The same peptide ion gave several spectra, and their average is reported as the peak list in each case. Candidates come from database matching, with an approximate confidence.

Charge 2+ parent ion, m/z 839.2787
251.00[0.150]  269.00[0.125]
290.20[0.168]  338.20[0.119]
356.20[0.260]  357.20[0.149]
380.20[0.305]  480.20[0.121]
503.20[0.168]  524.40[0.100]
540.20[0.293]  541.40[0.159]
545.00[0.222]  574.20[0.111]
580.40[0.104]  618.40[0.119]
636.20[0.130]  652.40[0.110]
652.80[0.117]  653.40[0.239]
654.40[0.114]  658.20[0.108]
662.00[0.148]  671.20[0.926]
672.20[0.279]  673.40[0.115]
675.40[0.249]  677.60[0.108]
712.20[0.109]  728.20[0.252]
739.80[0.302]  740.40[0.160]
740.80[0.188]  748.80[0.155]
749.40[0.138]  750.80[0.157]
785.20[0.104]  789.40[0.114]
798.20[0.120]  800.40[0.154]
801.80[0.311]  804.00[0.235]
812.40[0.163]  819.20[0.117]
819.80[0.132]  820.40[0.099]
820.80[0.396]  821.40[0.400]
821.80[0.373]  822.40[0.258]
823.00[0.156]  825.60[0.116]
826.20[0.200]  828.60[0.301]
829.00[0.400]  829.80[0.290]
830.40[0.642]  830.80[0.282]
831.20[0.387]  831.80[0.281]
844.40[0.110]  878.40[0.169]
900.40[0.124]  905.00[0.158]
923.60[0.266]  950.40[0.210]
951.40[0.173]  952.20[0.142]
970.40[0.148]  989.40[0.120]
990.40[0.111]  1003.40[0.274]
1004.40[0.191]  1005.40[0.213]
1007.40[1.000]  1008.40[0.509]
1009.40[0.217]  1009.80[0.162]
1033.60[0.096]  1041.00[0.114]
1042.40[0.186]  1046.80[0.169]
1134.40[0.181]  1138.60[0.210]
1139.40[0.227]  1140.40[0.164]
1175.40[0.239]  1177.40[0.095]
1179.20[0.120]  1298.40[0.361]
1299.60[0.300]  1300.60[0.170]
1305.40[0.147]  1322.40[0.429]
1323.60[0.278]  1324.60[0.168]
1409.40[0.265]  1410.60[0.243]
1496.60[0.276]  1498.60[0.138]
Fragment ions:
  1007.40 y9
  671.20 b5
  830.40 prec-18(2+)
  1008.40 y9 M+1
  1322.40 b11
  1298.40 y11
  380.20 b3
  1299.60 y11 M+1
  540.20 b4
  672.20 b5 M+1
  1323.60 b11 M+1
  1496.60 b13
  1003.40 b8
  1409.40 b12
  356.20 y3
  728.20 b6
  675.40 y6
  1410.60 b12 M+1
  1175.40 b10
  950.40 y8
  1004.40 b8 M+1
  1042.40 b9-18
  503.20 y4
  269.00 y2
  989.40 y9-18
  618.40 y5
  338.20 y3-18
Sequence: SYEC(cam)MGDC(cam)GDFSSY (confidence 99%)
Molecular formula: C68H92N16O28S3; Residues the ladder does not order: S1-E3, D7-C8

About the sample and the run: Derived from Danio rerio. The fragments were produced by CID. MS2 resolution: low (0.5 m/z tolerance).